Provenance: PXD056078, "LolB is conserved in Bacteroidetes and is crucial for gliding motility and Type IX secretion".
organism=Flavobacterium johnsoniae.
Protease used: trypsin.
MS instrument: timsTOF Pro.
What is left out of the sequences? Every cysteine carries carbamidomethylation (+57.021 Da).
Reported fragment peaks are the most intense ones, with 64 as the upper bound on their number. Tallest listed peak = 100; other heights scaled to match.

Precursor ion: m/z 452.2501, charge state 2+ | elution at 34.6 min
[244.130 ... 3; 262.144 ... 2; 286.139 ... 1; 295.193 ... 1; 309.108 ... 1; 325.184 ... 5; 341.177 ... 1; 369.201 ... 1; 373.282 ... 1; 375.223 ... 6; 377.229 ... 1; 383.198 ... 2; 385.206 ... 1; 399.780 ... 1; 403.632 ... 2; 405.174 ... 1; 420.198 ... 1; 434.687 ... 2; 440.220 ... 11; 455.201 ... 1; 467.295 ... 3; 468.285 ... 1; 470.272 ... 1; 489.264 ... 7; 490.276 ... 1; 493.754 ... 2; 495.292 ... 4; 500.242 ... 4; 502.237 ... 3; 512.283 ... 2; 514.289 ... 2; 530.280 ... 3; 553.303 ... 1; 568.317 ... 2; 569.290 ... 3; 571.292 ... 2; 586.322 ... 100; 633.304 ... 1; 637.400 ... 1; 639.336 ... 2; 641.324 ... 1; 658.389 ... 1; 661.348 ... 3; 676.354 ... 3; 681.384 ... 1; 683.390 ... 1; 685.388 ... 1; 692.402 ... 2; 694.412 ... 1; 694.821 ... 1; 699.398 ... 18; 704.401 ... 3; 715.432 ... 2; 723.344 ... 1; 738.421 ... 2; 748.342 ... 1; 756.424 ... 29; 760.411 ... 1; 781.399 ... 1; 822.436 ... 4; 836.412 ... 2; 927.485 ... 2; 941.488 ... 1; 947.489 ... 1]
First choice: FGLPNIDK
Chance of being right: 0.99
Could also be: nothing close
Formula: C42H66N10O12 | Calculated mass: 902.4862 Da | Precursor error: -0.6 ppm | Explained intensity: 64% | From protein: Outermembrane protein (SAMN05444388_10461, A0A1M5M656) | Protein positions: 197-204 | Stretches of unproven order: D7-K8
Assigned peaks: y(2) (262.144), y(3) (375.223), y(4) (489.264), y(5) (586.322), y(6) (699.398), y(7) (756.424), y(2)-H2O (244.130), y(5)-H2O (568.317), y(5)-NH3 (569.290), y(6)-H2O (681.384), y(7)-H2O (738.421), internal LPN (325.184)